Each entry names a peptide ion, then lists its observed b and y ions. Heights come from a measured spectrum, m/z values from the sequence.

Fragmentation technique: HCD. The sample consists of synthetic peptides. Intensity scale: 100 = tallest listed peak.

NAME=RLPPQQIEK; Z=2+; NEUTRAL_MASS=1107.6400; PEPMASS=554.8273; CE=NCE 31
#Ion m/z | height | annotation
147.113 | 100 | y1
232.653 | 1 | b4++
270.192 | 40 | b2
276.155 | 39 | y2
296.682 | 53 | b5++
360.711 | 54 | b6++
367.245 | 7 | b3
389.239 | 21 | y3
417.253 | 6 | b7++
420.235 | 6 | y7++
464.298 | 2 | b4
481.775 | 5 | b8++
517.298 | 5 | y4
592.357 | 38 | b5
645.357 | 2 | y5
720.415 | 69 | b6
742.409 | 8 | y6
833.499 | 51 | b7
839.462 | 27 | y7
952.546 | 6 | y8
962.542 | 45 | b8

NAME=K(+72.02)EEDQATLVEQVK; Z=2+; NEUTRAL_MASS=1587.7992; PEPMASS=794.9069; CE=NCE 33
#Ion m/z | height | annotation
147.113 | 28 | y1
246.181 | 25 | y2
330.166 | 94 | b2
374.240 | 24 | y3
459.209 | 56 | b3
503.282 | 82 | y4
574.235 | 22 | b4
602.351 | 47 | y5
702.294 | 11 | b5
715.435 | 32 | y6
773.331 | 9 | b6
816.483 | 56 | y7
887.520 | 68 | y8
1015.578 | 29 | y9
1086.531 | 8 | b9
1130.605 | 41 | y10
1259.648 | 100 | y11
1388.690 | 39 | y12

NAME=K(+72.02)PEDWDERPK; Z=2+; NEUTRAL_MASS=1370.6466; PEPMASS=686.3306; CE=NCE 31
#Ion m/z | height | annotation
147.113 | 27 | y1
244.166 | 31 | y2
298.176 | 37 | b2
400.267 | 8 | y3
415.711 | 1 | y6++
427.219 | 37 | b3
529.309 | 61 | y4
537.746 | 4 | y8++
542.246 | 16 | b4
564.751 | 13 | b8++
586.273 | 100 | y9++
728.325 | 3 | b5
830.416 | 19 | y6
843.352 | 14 | b6
945.442 | 50 | y7
972.395 | 1 | b7
1074.485 | 27 | y8
1128.496 | 5 | b8
1171.538 | 54 | y9

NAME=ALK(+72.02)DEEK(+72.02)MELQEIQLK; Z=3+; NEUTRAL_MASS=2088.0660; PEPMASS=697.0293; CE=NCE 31
#Ion m/z | height | annotation
147.113 | 100 | y1
185.128 | 11 | b2
260.197 | 39 | y2
385.245 | 60 | b3
388.255 | 58 | y3
436.266 | 20 | y7++
479.740 | 8 | b7++
500.271 | 34 | b4
501.340 | 49 | y4
566.308 | 49 | y9++
629.314 | 16 | b5
630.382 | 100 | y5
730.353 | 36 | b11++
758.357 | 55 | b6
758.441 | 54 | y6
871.525 | 80 | y7
915.445 | 2 | b14++
958.473 | 52 | b7
1000.567 | 61 | y8
1089.513 | 14 | b8
1131.608 | 54 | y9
1218.556 | 12 | b9
1331.724 | 3 | y10

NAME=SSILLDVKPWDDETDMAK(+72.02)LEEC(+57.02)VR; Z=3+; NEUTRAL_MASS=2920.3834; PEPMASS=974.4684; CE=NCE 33
#Ion m/z | height | annotation
175.071 | 11 | b2
175.119 | 82 | y1
274.187 | 20 | y2
288.155 | 100 | b3
401.239 | 80 | b4
514.324 | 25 | b5
629.350 | 28 | b6
728.419 | 17 | b7
856.514 | 5 | b8
857.912 | 4 | b15++
923.432 | 3 | b16++
1139.646 | 6 | b10
1254.673 | 10 | b11
1369.700 | 5 | b12
1498.742 | 7 | b13
1599.790 | 3 | b14
1714.817 | 15 | b15
1916.895 | 12 | b17

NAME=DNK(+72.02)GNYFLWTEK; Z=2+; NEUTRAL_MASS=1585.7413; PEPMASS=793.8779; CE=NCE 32
#Ion m/z | height | annotation
147.113 | 61 | y1
230.077 | 34 | b2
276.155 | 34 | y2
377.203 | 100 | y3
430.193 | 77 | b3
487.215 | 10 | b4
563.282 | 81 | y4
601.258 | 5 | b5
605.780 | 1 | b9++
656.304 | 4 | b10++
676.366 | 34 | y5
679.343 | 5 | y10++
720.825 | 1 | b11++
764.321 | 12 | b6
823.435 | 25 | y6
911.389 | 3 | b7
986.498 | 12 | y7
1024.473 | 1 | b8
1100.541 | 7 | y8
1157.563 | 29 | y9
1210.553 | 1 | b9
1311.600 | 1 | b10
1357.679 | 1 | y10

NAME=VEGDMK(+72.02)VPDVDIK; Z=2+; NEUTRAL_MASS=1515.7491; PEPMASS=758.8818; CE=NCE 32
#Ion m/z | height | annotation
147.113 | 14 | y1
229.118 | 32 | b2
260.197 | 15 | y2
286.140 | 7 | b3
375.224 | 11 | y3
401.167 | 12 | b4
474.292 | 15 | y4
532.207 | 3 | b5
558.802 | 1 | y9++
616.316 | 2 | y10++
629.287 | 4 | b11++
686.372 | 100 | y6
709.348 | 1 | y12++
732.323 | 14 | b6
785.440 | 34 | y7
831.392 | 4 | b7
985.556 | 13 | y8
1043.471 | 1 | b9
1116.597 | 7 | y9
1231.624 | 1 | y10
1257.567 | 1 | b11
1288.645 | 13 | y11
1417.688 | 2 | y12

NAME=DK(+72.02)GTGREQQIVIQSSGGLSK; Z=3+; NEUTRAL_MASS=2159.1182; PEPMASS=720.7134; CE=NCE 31
#Ion m/z | height | annotation
147.113 | 12 | y1
234.145 | 22 | y2
266.124 | 4 | b5++
316.150 | 67 | b2
347.229 | 1 | y3
373.172 | 23 | b3
404.250 | 14 | y4
408.696 | 3 | b7++
438.743 | 15 | y9++
461.272 | 13 | y5
472.725 | 16 | b8++
474.219 | 2 | b4
531.241 | 11 | b5
536.755 | 92 | b9++
548.304 | 27 | y6
593.297 | 34 | b10++
635.336 | 51 | y7
642.831 | 3 | b11++
763.394 | 45 | y8
763.402 | 45 | b13++
815.450 | 3 | y15++
816.385 | 5 | b7
843.960 | 4 | y16++
850.434 | 4 | b15++
876.479 | 100 | y9
894.484 | 14 | y17++
922.995 | 66 | y18++
944.443 | 30 | b8
975.547 | 56 | y10
1072.502 | 52 | b9
1088.631 | 17 | y11
1185.586 | 20 | b10
1216.690 | 1 | y12
1284.654 | 21 | b11
1397.738 | 15 | b12

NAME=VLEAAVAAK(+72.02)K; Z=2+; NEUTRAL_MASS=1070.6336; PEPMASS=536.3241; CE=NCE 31
#Ion m/z | height | annotation
147.113 | 31 | y1
213.160 | 100 | b2
294.689 | 2 | y5++
330.208 | 1 | y6++
342.202 | 47 | b3
347.229 | 25 | y2
365.727 | 1 | y7++
413.239 | 8 | b4
418.266 | 33 | y3
484.277 | 6 | b5
486.790 | 1 | y9++
489.303 | 63 | y4
583.345 | 1 | b6
588.372 | 45 | y5
654.382 | 1 | b7
659.409 | 42 | y6
730.446 | 57 | y7
859.488 | 99 | y8
925.535 | 1 | b9
972.572 | 10 | y9